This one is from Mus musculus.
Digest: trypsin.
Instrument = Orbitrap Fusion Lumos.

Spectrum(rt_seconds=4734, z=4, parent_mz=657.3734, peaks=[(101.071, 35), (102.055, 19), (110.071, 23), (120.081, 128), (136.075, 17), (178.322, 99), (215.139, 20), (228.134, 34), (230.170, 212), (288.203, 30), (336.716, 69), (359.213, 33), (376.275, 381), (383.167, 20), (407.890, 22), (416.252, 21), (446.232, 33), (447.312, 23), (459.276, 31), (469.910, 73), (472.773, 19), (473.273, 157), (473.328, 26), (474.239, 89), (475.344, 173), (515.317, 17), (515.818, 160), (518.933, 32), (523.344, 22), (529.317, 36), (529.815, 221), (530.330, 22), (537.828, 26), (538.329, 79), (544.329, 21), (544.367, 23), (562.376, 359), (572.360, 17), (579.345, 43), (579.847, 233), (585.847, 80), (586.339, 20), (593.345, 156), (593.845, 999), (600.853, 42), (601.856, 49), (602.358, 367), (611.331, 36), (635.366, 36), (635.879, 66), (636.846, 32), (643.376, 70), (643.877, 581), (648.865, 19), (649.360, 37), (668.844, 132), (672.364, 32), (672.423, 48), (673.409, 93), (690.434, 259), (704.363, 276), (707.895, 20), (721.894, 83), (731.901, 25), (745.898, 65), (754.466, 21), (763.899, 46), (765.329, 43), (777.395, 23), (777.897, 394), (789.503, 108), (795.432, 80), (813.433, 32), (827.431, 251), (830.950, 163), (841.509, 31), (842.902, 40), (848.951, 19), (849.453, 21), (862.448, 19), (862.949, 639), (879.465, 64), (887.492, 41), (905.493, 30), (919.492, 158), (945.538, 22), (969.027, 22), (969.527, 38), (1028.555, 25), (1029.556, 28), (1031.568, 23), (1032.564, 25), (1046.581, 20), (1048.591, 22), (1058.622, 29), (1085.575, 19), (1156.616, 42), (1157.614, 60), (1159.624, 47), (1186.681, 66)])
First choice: (+229.16)-EM(+15.99)SGDVK(+229.16)DAFVAIVQSVK(+229.16)
P(correct): 99%
Modifications: a TMT 6/10/11-plex tag on the N-terminus, oxidation on M2, a TMT 6/10/11-plex tag on K7 and a TMT 6/10/11-plex tag on K18 | Formula: C108[13C]12H199N24[15N]3O35S | Theoretical neutral mass: 2625.4656 Da | Precursor error: -0.4 ppm | Share of listed intensity explained: 42% | Taxon: Mus musculus
Identified fragments: 376.275 y1 | 475.344 y2 | 562.376 y3 | 690.434 y4 | 789.503 y5 | 359.213 b1 | 765.329 b5 | 611.331 b7^2 | 668.844 b8^2 | 704.363 b9^2 | 777.897 b10^2 | 827.431 b11^2 | 862.949 b12^2 | 919.492 b13^2 | 969.027 b14^2 | 544.367 y3-H2O | 672.423 y4-H2O | 673.409 y4-NH3 | 336.716 y4-H2O^2 | 544.329 internal K(+229.16)DA | 572.360 internal DVK(+229.16) | 101.071 imm(Q) | 102.055 imm(E) | 120.081 imm(F) | 230.170 intact tag | 969.527 b14^2 13C